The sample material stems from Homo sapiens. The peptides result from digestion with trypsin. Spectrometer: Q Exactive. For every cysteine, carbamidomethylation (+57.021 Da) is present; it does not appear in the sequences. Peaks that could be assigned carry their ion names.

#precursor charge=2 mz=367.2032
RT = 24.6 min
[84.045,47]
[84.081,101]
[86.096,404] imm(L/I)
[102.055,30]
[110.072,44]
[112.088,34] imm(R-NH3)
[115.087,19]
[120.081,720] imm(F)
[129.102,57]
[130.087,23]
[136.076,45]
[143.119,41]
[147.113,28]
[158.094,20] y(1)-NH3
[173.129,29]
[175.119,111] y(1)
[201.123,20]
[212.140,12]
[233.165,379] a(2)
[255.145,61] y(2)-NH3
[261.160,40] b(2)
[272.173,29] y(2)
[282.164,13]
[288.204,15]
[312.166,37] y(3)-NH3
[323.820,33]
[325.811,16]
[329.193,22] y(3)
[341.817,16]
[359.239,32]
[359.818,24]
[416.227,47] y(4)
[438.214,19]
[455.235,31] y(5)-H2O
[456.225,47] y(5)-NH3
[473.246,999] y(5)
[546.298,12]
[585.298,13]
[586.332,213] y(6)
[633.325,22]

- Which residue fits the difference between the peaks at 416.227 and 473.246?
  The residue matching the gap of 57.019 is glycine (G), residue mass 57.021.

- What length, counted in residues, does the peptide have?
  A total of 7 residues.

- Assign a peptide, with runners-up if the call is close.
  1. FLGSGPR (firm)

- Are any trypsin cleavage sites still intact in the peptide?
  No missed sites.

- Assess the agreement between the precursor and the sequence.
  The computed m/z is 367.2032; the error is therefore 0.0 ppm.

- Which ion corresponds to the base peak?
  The ion y(5) accounts for m/z 473.246: the last 5 residues (GSGPR), charge 1+.